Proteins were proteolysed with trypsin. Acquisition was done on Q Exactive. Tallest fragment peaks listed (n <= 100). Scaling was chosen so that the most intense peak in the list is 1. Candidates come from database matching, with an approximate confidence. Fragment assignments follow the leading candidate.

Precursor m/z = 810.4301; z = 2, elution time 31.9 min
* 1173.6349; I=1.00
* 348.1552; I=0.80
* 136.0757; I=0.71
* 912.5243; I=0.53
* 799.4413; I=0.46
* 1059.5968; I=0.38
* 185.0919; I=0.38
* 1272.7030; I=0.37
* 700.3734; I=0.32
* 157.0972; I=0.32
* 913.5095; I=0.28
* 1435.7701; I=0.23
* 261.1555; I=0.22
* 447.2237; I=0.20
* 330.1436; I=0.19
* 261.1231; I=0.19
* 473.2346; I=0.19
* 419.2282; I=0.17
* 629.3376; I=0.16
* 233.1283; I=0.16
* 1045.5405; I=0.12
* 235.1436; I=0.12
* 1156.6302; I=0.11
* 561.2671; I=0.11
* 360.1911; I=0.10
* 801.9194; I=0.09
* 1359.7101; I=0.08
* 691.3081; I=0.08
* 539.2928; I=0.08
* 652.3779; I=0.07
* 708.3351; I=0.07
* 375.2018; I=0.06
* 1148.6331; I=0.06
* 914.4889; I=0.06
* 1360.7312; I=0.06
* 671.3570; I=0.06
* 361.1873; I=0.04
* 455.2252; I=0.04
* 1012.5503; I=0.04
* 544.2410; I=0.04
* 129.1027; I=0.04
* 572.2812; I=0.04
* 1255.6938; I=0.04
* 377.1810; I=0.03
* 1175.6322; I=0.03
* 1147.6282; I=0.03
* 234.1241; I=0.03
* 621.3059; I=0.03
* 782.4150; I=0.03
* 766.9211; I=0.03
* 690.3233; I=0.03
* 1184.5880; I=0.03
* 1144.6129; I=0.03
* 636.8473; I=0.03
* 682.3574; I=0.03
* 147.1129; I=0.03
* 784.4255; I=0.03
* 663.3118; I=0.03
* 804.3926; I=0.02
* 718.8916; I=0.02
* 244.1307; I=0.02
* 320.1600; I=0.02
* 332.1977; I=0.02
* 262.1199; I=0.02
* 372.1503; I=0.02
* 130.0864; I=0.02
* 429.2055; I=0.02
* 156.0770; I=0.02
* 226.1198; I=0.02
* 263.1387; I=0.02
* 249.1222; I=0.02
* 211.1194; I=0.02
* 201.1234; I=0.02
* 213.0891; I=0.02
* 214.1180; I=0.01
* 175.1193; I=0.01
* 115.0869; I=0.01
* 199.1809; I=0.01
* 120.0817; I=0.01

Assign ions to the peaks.
  147.1129 y1 +K
  261.1555 y2 +N
  473.2346 y4 +PD
  629.3376 y5 +R
  700.3734 y6 +A
  799.4413 y7 +V
  912.5243 y8 +L
  1059.5968 y9 +F
  1173.6349 y10 +N
  1272.7030 y11 +V
  1435.7701 y12 +Y
  766.9211 y13^2 +P
  185.0919 b2 +SP
  348.1552 b3 +Y
  447.2237 b4 +V
  561.2671 b5 +N
  708.3351 b6 +F
  1147.6282 b10
  1359.7101 b12 +PD
  129.1027 y1-18
  130.0864 y1-17
  244.1307 y2-17
  455.2252 y4-18
  682.3574 y6-18
  782.4150 y7-17
  330.1436 b3-18
  544.2410 b5-17
  690.3233 b6-18
  691.3081 b6-17
  804.3926 b7-17
  671.3570 b12-18^2
  157.0972 a2
  320.1600 a3
  419.2282 a4
  801.9194 precursor-17^2
  213.0891 PD internal
  214.1180 VN internal
  233.1283 PY-28 internal
  234.1241 NF-28 internal
  235.1436 YV-28 internal
  261.1231 PY internal
  262.1199 NF internal
  263.1387 YV internal
  360.1911 PYV internal
  361.1873 VNF internal
  375.2018 NFL internal
  377.1810 YVN internal
  621.3059 PYVNF internal
  120.0817 F immonium
  136.0757 Y immonium

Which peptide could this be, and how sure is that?
* SPYVNFLVARPDNK - 0.99

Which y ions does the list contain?
y1, y2, y4, y5, y6, y7, y8, y9, y10, y11, y12 and y13.

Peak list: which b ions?
b2, b3, b4, b5, b6, b10 and b12.